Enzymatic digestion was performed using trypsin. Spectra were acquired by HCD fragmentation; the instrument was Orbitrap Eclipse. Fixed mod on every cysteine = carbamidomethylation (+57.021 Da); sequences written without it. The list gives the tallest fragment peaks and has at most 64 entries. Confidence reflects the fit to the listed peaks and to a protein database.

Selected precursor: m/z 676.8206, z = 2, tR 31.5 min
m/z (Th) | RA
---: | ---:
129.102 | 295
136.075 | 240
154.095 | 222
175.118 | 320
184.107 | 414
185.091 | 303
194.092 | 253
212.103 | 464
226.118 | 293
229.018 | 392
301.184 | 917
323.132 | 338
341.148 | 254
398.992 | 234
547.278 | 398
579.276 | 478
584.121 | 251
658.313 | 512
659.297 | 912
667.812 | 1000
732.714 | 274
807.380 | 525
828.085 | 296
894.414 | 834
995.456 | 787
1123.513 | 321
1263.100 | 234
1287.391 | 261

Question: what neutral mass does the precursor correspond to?
1351.627 Da, which is the difference m/z − 1.00728 multiplied by 2.

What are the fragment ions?
  301.184 y3 +GPK
  579.276 y5 +YD
  807.380 y7 +EV
  894.414 y8 +S
  995.456 y9 +T
  1123.513 y10 +Q
  129.102 y1-H2O
  212.103 b2-H2O
  341.148 b3-NH3
  667.812 p-H2O++
  136.075 immonium Y

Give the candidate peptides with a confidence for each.
QTQTSEVYDGPK (confidence 0.99)